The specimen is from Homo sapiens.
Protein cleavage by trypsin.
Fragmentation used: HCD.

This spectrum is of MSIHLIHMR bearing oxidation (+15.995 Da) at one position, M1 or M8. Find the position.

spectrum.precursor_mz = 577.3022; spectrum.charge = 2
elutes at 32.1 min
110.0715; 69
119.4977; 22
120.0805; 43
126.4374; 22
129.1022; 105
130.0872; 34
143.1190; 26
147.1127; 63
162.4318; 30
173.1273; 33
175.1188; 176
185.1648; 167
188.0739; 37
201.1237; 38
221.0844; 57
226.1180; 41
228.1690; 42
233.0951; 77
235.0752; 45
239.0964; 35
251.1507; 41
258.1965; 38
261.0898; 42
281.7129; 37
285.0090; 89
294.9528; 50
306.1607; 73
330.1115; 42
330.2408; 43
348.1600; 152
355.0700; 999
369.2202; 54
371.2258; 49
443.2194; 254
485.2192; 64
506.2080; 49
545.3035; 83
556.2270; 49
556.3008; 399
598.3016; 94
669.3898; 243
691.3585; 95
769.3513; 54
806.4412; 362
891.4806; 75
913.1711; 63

The modification is located at M1, i.e. M(ox)SIHLIHMR. Compatible with y3 at 443.2194, y4 at 556.3008 and y6 at 806.4412: M1. Not compatible: M8.

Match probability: 99%
Ions assigned: 110.0715 is Imm-H, 173.1273 is internal SI-CO, 175.1188 is y1, 201.1237 is internal SI, 235.0752 is b2, 251.1507 is internal IH, 306.1607 is y2, 348.1600 is b3, 443.2194 is y3, 485.2192 is b4, 545.3035 is prec-CH4SO^2+, 556.3008 is y4, 598.3016 is b5, 669.3898 is y5, 806.4412 is y6